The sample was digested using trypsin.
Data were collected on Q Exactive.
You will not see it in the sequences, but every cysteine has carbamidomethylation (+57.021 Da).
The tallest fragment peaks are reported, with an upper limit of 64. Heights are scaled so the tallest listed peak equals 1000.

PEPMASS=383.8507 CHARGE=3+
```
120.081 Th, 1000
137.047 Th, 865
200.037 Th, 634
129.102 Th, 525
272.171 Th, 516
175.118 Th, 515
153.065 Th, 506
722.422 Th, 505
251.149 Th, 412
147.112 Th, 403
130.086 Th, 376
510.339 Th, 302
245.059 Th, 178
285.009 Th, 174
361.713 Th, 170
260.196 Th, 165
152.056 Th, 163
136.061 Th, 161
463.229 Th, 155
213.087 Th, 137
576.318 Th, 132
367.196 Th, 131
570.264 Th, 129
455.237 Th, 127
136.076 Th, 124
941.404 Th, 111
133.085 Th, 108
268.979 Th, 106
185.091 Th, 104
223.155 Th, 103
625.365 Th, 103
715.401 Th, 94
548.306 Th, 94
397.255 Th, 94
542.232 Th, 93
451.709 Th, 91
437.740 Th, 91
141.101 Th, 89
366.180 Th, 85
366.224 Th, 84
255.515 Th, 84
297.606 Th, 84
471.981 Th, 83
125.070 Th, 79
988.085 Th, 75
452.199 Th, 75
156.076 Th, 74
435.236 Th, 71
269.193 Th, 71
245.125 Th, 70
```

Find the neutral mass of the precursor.
First m/z − 1.00728, then × 3: 1148.530 Da.

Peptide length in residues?
Number of residues: 9.

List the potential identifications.
IS[+79.9663]M[+15.9949]PDLHLK, very high

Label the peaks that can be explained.
y1-18 at 129.102, y6 at 722.422, y1 at 147.112, y1-17 at 130.086, y4 at 510.339, y6(2+) at 361.713, y2 at 260.196, int PDLH at 463.229, y5 at 625.365, y3 at 397.255, b5-98 at 542.232, y7(2+) at 435.236

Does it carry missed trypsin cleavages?
No site was missed.

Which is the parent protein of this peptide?
AHNAK nucleoprotein (Ahnak, E9Q616), residues 1320 to 1328.

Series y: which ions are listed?
y1, y2, y3, y4, y5, y6 and y7.

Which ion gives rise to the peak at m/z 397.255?
The peak at m/z 397.255 belongs to y3, i.e. the last 3 residues (HLK), charge 1+.